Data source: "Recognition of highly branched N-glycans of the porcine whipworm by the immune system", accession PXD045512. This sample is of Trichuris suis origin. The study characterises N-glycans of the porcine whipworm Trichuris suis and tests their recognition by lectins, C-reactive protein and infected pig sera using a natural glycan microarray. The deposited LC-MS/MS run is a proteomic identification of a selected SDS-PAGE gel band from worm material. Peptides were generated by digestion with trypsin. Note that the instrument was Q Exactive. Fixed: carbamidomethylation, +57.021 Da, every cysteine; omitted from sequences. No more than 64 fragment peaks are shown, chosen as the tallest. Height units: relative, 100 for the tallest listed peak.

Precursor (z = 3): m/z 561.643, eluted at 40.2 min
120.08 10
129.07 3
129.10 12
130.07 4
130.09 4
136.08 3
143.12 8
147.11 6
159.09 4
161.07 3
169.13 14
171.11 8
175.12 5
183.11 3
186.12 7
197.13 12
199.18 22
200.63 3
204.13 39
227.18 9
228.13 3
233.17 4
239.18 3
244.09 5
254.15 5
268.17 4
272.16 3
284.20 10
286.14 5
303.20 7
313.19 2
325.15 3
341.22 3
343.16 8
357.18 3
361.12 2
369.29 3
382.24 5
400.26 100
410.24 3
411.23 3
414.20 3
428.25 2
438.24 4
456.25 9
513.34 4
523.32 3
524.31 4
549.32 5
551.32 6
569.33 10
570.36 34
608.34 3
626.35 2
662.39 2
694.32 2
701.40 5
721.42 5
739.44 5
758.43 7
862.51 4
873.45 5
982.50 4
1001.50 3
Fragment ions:
| m/z | ion |
|---|---|
| 147.11 | y1 +K |
| 204.13 | y2 +G |
| 303.20 | y3 +V |
| 400.26 | y4 +P |
| 200.63 | y4²⁺ |
| 513.34 | y5 +I |
| 570.36 | y6 +G |
| 701.40 | y7 +M |
| 758.43 | y8 +G |
| 873.45 | y9 +N[+0.9840] |
| 1001.50 | y11 +GA |
| 227.18 | b2 +IL |
| 284.20 | b3 +G |
| 569.33 | b6 +LGD |
| 739.44 | b8 +LG |
| 129.10 | y1-H2O |
| 130.09 | y1-NH3 |
| 186.12 | y2-H2O |
| 382.24 | y4-H2O |
| 551.32 | b6-H2O |
| 721.42 | b8-H2O |
| 199.18 | a2 |
| 129.07 | internal GA |
| 143.12 | internal LG-CO |
| 169.13 | internal PV-CO |
| 171.11 | internal LG |
| 197.13 | internal PV |
| 228.13 | internal GLG |
| 244.09 | internal GAN[+0.9840] |
| 254.15 | internal PVG |
| 268.17 | internal GIP |
| 286.14 | internal LGD |
| 341.22 | internal LGLG |
| 343.16 | internal GLGD |
| 357.18 | internal DLGA |
| 361.12 | internal N[+0.9840]GMG |
Candidate: ILGLGDLGAN[+0.9840]GMGIPVGK
Posterior probability: 0.99
Competing matches: -
Molecular formula: C74H127N19O23S; Explained intensity: 79%; Bond coverage: 14 of 17; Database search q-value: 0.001; Order not shown by the fragments: L4-D6